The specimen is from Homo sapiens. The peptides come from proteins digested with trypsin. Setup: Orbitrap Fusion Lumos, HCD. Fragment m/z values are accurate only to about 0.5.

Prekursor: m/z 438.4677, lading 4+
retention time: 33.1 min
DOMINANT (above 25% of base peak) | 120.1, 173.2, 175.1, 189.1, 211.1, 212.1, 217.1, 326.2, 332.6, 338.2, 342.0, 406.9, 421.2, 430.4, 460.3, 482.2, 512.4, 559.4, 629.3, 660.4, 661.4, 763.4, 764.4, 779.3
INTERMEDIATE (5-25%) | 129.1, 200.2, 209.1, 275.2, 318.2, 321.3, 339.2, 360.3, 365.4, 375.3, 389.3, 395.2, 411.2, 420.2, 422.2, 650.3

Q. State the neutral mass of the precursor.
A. Neutral mass = 4 × (m/z − 1.00728) = 1749.842 Da.

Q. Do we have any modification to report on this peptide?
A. Nope.

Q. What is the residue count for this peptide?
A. The peptide is 14 residues long.

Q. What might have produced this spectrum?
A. {"HHFPRHPNVFGFCR": "firm"}

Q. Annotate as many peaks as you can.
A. {"y4": 482.2, "b8^2+": 512.4, "b8^3+": 342.0, "b6^2+": 406.9, "y5": 629.3, "y1": 175.1, "b5^2+": 338.2, "F immonium": 120.1, "b2": 275.2}

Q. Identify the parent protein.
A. Histidine-rich glycoprotein (HRG, P04196), residues 206 to 219.

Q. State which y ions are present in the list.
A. y1, y4 and y5.